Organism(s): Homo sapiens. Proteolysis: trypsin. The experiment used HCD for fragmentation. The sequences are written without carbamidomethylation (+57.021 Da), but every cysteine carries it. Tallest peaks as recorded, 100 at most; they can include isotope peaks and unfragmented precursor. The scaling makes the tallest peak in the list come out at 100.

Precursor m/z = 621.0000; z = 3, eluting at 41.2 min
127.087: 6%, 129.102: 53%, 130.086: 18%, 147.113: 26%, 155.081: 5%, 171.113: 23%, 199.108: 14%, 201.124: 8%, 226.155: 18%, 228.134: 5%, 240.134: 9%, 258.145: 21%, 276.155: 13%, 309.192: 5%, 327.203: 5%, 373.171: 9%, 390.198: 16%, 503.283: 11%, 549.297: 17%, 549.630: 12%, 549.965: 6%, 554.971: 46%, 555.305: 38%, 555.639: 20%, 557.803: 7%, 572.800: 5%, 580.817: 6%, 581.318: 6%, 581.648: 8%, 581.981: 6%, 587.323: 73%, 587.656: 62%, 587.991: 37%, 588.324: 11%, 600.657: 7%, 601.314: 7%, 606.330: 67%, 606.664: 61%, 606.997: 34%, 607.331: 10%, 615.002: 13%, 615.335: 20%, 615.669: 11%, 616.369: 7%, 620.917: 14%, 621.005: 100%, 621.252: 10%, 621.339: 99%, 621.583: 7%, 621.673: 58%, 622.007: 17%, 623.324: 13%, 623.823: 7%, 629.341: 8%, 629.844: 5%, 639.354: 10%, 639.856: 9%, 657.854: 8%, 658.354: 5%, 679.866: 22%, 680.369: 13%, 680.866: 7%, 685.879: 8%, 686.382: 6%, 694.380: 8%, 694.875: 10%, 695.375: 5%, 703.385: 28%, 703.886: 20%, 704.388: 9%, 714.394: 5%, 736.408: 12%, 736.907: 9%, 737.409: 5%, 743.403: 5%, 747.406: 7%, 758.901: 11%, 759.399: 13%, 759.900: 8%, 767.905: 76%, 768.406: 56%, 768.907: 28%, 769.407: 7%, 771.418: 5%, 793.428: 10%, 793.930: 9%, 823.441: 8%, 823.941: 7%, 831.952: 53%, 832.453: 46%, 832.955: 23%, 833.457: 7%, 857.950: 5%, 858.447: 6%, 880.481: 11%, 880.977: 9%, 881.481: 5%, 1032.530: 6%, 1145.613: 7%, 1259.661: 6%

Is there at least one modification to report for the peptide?
None.

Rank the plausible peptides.
TPKEQFRVQMLLNEK (highly likely)

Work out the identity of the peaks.
129.102 y1-18, 130.086 y1-17, 147.113 y1, 171.113 a2, 199.108 b2, 226.155 internal-PK, 228.134 internal-VQ, 258.145 y2-18, 276.155 y2, 309.192 b3-18, 327.203 b3, 373.171 y3-17, 390.198 y3, 503.283 y4, 554.971 y13^3, 555.305 y13^3 M+1, 555.639 y13^3 M+2, 557.803 b9^2, 587.323 y14^3, 587.656 y14^3 M+1, 587.991 y14^3 M+2, 588.324 y14^3 M+3, 615.002 precursor-18^3, 615.335 precursor-17^3, 615.669 precursor-17^3 M+1, 616.369 y5, 621.005 precursor^3, 621.339 precursor^3 M+1, 621.673 precursor^3 M+2, 622.007 precursor^3 M+3, 623.324 b10^2, 623.823 b10^2 M+1, 639.354 y10^2, 639.856 y10^2 M+1, 679.866 b11^2, 680.369 b11^2 M+1, 680.866 b11^2 M+2, 694.380 y11-18^2, 694.875 y11-17^2, 695.375 y11-17^2 M+1, 703.385 y11^2, 703.886 y11^2 M+1, 704.388 y11^2 M+2, 736.408 b12^2, 736.907 b12^2 M+1, 737.409 b12^2 M+2, 747.406 y6, 758.901 y12-18^2, 759.399 y12-17^2, 759.900 y12-17^2 M+1, 767.905 y12^2, 768.406 y12^2 M+1, 768.907 y12^2 M+2, 769.407 y12^2 M+3, 793.428 b13^2, 793.930 b13^2 M+1, 823.441 y13-17^2, 823.941 y13-17^2 M+1, 831.952 y13^2, 832.453 y13^2 M+1, 832.955 y13^2 M+2, 833.457 y13^2 M+3, 857.950 b14^2, 858.447 y7-17, 880.481 y14^2, 880.977 y14^2 M+1, 881.481 y14^2 M+2